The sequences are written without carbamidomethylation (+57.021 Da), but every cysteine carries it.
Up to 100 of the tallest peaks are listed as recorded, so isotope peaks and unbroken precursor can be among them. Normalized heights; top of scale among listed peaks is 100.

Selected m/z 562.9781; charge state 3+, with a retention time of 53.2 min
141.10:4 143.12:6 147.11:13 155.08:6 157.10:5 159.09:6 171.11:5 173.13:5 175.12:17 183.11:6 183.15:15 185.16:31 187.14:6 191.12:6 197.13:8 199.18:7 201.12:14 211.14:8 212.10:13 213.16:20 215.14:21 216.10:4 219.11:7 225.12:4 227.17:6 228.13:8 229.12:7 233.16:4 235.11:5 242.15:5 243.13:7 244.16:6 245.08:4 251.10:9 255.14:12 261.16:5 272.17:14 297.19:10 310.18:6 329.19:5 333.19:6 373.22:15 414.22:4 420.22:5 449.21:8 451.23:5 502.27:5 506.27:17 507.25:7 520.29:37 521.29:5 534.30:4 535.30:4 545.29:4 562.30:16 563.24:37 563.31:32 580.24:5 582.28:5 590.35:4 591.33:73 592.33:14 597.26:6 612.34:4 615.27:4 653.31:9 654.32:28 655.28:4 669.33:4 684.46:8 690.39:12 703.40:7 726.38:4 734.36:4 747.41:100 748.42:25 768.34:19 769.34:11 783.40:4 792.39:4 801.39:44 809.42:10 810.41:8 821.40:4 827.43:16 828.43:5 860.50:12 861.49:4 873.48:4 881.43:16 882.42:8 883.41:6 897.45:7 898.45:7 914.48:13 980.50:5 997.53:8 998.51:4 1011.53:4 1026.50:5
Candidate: LVLNGDNTLGVAFTPR
Estimated probability: 99%
PTMs: none
Elemental formula: C75H123N21O23
Explained intensity: 47%
Bond coverage: 11 of 15
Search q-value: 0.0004
Observed mass: 1685.912 Da
Residues the ladder does not order: L1-V2, L3-D6
Peak assignments: 143.12 int(LG-CO), 157.10 int(GV), 171.11 int(LG), 175.12 y1, 185.16 a2, 187.14 int(TL-CO), 191.12 int(AF-CO), 197.13 int(TL-H2O), 213.16 b2, 215.14 int(TL), 216.10 int(NT), 219.11 int(AF), 228.13 int(LN), 255.14 y2-NH3, 272.17 y2, 373.22 y3, 502.27 y4-H2O, 520.29 y4, 521.29 y4 M+1, 591.33 y5, 592.33 y5 M+1, 612.34 b6, 690.39 y6, 726.38 b7, 747.41 y7, 748.42 y7 M+1, 809.42 b8-H2O, 827.43 b8, 828.43 b8 M+1, 860.50 y8, 980.50 b10-NH3, 997.53 b10
Another precursor seems to contribute: GGPLFFSSWK [z=2] - 147.11 y1, 212.10 b3, 333.19 y2, 420.22 y3, 507.25 y4, 654.32 y5, 801.39 y6, 914.48 y7, 1011.53 y8

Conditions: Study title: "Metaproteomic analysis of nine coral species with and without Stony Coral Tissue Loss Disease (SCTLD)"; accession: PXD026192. Experimental condition: organism: Meandrina meandrites; material: coral nubbin (tissue with skeleton). Proteins were digested with trypsin. Acquisition instrument: Orbitrap Fusion Lumos.